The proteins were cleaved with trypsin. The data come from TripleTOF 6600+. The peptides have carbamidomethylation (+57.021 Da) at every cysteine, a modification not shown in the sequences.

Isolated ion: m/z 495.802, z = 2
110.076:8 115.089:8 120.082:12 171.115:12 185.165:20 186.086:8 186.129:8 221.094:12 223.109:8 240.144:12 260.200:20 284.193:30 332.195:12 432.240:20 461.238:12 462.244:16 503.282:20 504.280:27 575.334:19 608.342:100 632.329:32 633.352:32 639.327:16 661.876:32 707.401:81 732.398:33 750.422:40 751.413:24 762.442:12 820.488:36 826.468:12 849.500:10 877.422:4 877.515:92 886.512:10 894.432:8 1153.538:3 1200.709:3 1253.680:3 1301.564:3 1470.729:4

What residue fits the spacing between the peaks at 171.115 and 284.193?
The difference is 113.078, which corresponds to leucine or isoleucine (L/I), residue mass 113.084.

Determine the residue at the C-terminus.
Lysine (K)

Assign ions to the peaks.
y3+ at 332.195 | y5+ at 608.342 | y6+ at 707.401 | y7+ at 820.488 | y8+ at 877.515 | b2+ at 171.115 | b3+ at 284.193 | b8-H2O+ at 826.468 | internal GQ at 186.086 | internal YG at 221.094

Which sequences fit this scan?
* LGLVLYGQK, secure, 99%

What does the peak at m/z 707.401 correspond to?
m/z 707.401 is labelled y6+, which refers to the last 6 residues (VLYGQK), charge 1+.

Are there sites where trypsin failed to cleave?
No missed cleavages.